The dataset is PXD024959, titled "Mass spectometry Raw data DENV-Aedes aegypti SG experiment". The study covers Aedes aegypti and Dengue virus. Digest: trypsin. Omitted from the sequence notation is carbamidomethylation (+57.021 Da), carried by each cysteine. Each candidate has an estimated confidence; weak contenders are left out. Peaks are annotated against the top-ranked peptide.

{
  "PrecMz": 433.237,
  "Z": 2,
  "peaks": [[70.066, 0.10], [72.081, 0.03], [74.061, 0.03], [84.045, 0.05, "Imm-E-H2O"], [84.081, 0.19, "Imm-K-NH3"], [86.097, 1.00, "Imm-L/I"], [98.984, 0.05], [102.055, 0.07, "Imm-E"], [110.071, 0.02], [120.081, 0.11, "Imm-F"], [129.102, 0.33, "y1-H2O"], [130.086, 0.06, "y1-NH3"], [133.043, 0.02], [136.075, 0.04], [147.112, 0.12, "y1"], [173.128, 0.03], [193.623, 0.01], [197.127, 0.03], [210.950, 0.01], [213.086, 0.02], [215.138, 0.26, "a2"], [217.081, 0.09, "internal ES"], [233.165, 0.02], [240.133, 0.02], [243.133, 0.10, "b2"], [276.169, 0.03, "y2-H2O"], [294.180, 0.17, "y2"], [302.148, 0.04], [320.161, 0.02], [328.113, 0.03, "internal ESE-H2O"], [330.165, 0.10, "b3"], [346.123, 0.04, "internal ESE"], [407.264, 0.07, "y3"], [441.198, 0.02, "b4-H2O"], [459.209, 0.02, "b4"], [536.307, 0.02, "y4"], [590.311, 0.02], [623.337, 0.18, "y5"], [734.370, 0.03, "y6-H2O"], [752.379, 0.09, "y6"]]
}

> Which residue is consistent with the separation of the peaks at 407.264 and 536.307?
Measured gap 129.043 versus residue mass 129.043: a match to glutamate (E).

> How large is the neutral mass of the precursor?
Computed: 864.459 Da. Method: (m/z − 1.00728) × 2.

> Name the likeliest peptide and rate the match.
#1 LESELFK 99%

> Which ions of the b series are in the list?
b2, b3 and b4.

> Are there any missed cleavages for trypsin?
No site was missed.